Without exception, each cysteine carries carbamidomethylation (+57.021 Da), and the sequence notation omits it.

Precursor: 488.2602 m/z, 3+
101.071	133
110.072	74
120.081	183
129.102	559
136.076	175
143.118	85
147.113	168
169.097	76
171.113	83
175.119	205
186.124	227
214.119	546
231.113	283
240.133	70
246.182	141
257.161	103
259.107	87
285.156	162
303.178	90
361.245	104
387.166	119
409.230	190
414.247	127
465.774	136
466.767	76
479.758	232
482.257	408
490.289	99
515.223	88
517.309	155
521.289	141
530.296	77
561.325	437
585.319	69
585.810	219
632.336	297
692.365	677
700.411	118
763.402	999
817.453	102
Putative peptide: QFQELGKDTLQR [99%]
Elemental formula: C63H103N19O21 | Monoisotopic mass: 1461.7576 Da | Mass error: +0.8 ppm | Matched intensity: 32% | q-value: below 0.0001 | From protein: Afamin (Afm, O89020) | Measured neutral mass: 1461.759 Da
Annotation: y_1 = 175.119 | y_2 = 303.178 | y_4 = 517.309 | y_5 = 632.336 | y_7 = 817.453 | y_7++ = 409.230 | y_8++ = 465.774 | y_9++ = 530.296 | y_9-H2O++ = 521.289 | y_10-H2O++ = 585.319 | y_10-NH3++ = 585.810 | b_2-NH3 = 259.107 | b_3-NH3 = 387.166 | b_4-H2O = 515.223 | a_1 = 101.071 | precursor-H2O+++ = 482.257 | immonium F = 120.081

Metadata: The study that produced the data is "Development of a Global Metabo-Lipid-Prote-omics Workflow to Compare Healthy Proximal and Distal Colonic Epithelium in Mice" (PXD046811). The biological material was derived from Mus musculus. Recorded for this sample: genotype: wild type; health: healthy. Proteins were digested with trypsin. Fragmentation: HCD; instrument: Q Exactive HF-X.